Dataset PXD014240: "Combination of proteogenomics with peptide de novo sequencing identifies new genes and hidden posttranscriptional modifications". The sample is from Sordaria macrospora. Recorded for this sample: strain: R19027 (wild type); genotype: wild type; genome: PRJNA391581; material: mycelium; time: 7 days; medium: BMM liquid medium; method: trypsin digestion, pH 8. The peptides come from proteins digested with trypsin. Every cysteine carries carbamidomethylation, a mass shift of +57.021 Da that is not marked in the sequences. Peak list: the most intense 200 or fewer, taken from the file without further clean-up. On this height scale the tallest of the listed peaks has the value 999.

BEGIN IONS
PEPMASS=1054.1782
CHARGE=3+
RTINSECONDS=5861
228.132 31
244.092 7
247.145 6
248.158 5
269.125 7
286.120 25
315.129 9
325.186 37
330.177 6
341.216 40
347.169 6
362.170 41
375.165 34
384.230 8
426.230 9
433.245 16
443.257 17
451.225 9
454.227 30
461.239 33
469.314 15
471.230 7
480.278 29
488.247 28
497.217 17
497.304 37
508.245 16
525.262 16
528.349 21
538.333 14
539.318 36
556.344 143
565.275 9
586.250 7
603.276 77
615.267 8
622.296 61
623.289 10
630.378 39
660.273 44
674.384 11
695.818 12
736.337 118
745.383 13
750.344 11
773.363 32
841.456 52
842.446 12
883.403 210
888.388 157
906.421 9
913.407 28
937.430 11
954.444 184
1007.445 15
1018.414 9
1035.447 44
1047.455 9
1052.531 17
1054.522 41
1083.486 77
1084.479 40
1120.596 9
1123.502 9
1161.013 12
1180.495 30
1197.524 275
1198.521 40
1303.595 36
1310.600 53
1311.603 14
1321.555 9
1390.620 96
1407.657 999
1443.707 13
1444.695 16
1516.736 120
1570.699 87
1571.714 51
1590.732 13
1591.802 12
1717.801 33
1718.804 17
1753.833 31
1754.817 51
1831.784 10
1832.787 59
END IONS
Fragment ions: y13 at 1407.657, y11 at 1197.524, y8 at 883.403, y9 at 954.444, b5 at 556.344, y7 at 736.337, y13-NH3 at 1390.620, y14 at 1570.699, int PNYLD at 603.276, y10 at 1083.486, y6 at 622.296, y16 at 1832.787, y12 at 1310.600, b8 at 841.456, y14 13C at 1571.714, int NLL at 341.216, y11 13C at 1198.521, int PLN at 325.186, b5-NH3 at 539.318, int PNY at 375.165, y15 at 1717.801, b9-NH3++ at 461.239, int NL at 228.132, b15 at 1753.833, int PLNE at 454.227, y11-NH3 at 1180.495, int PNYL at 488.247, int PGM at 286.120, a5 at 528.349, b10 at 1052.531, int PGMPN at 497.217, b4 at 443.257, y15 13C at 1718.804, int PLNEA at 525.262, y4 at 508.245, int KNLL at 469.314, b5-H2O at 538.333, y12 13C at 1311.603, b13 at 1443.707, y13-NH3++ at 695.818, y9-NH3 at 937.430, int PNYLDF at 750.344, int NEA at 315.129, y3 at 451.225, b4-NH3 at 426.230, y5 at 565.275, int NE at 244.092, b3 at 330.177
Plausible peptides:
1. SKNLLPGMPNYLDFYPLNEAFNGGGFER (firm)
Chemical formula: C145H210N36O42S
Theoretical neutral mass: 3159.5124 Da
Error: +0.1 ppm
Share of listed intensity explained: 77%
Bond coverage: 19 of 27